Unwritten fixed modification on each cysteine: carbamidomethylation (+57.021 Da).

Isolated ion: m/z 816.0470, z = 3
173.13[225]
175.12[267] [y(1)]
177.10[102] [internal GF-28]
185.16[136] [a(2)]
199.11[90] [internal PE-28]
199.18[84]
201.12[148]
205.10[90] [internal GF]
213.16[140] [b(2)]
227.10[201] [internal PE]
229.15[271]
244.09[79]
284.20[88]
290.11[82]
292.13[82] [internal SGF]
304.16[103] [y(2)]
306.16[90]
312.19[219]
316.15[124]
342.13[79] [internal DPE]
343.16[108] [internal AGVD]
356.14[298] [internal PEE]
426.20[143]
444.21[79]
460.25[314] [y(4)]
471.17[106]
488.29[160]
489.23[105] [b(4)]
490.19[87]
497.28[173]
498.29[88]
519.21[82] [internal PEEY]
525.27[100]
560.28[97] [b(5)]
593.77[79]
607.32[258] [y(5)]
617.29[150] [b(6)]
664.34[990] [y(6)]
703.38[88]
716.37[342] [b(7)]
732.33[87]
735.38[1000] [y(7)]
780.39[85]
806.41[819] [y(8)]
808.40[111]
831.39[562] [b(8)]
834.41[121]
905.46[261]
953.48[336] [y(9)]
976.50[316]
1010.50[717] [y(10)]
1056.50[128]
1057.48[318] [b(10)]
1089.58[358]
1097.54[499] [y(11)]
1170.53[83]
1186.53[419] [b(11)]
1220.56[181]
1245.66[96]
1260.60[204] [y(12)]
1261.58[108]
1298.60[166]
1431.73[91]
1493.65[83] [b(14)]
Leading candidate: VLEM[Oxidation]AGVDPEEYSGFAAGFGVER, 0.99
Modifications: oxidation on M4
Molecular formula: C108H160N26O37S
Error: +1.4 ppm
Explained intensity: 66%
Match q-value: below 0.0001
Taxon: Ectocarpus siliculosus
Precursor neutral mass: 2445.119 Da
Residues the ladder does not order: V1-L2, E3-M4, P9-E10, G20-V21
Looks chimeric with: TVDAGVLAAMTNPMLK (2+, m/z 816.43): b(2) 201.12, b(3) 316.15, b(5) 444.21, y(4) 488.29, y(6) 703.38, y(7) 834.41, y(8) 905.46, y(9) 976.50, y(10) 1089.58, y(14) 1431.73

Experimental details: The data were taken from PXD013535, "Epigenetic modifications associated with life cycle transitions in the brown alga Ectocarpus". The sample was sourced from Ectocarpus siliculosus. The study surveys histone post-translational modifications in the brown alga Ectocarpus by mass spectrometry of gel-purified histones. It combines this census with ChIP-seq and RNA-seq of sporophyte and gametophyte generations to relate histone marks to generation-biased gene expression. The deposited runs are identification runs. Recorded for this sample: strain: Ec32; material: histones from isolated nuclei; extract: acid-extracted histones, SDS-PAGE gel band, protease digest. Enzymatic digestion was performed using trypsin. Mass spectrometer: Q Exactive HF-X. Fragmentation method: HCD.